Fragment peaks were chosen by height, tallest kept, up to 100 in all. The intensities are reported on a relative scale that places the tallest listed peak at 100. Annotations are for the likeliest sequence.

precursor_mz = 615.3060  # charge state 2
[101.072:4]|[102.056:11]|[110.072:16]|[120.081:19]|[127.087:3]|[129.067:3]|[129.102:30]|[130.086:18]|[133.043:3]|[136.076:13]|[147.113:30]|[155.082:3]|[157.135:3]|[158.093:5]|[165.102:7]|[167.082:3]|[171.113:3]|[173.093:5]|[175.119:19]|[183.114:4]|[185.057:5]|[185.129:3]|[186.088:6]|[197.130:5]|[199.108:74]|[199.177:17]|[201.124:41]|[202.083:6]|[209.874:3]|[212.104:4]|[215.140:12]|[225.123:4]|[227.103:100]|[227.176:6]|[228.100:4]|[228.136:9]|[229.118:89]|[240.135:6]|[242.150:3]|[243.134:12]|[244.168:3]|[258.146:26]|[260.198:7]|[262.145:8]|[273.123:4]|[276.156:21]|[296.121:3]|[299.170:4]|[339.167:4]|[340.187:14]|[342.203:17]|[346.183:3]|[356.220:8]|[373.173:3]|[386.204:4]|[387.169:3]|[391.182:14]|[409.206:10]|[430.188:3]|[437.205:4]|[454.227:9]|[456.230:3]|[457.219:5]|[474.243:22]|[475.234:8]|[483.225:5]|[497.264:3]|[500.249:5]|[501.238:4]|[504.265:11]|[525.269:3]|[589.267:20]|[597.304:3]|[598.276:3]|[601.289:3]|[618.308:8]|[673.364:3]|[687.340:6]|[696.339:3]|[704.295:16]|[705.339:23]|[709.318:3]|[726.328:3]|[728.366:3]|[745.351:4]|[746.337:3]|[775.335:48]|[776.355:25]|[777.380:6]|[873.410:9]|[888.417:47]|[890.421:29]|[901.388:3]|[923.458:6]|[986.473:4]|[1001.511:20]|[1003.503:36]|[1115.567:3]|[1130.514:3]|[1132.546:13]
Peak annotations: y1 147.113, y2 276.156, y3 391.182, y4 504.265, y5 618.308, y6 705.339, y8 890.421, y9 1003.503, y10 1132.546, b2 227.103, b3 340.187, b4 454.227, b5 525.269, y1-H2O 129.102, y1-NH3 130.086, y2-H2O 258.146, y3-H2O 373.173, y5-NH3 601.289, y9-NH3 986.473, b4-NH3 437.205, b7-NH3 709.318, a2 199.108, internal INA 299.170, internal INAS 386.204, imm(E) 102.056
Proposed peptide: PEINASNLDEK
Certainty: 99%
Mods: none | Formula: C51H84N14O21 | Matched intensity: 41% | Backbone bonds with an ion: 10 of 10 | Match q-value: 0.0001 | Source protein: Isopentenyl-diphosphate Delta-isomerase 1 (Idi1, O35760) | Neutral mass: 1228.597 Da | Order taken from the database: none

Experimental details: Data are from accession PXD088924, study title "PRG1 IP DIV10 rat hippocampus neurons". The sample originates from Rattus norvegicus. Sample details: material: primary hippocampal neurons, immunoprecipitate; time: 10 days in vitro. Proteolysis was carried out with trypsin. The mass spectrometer was Q Exactive HF-X. Multiply charged fragments may be listed at their singly charged m/z, since the data were charge-deconvoluted.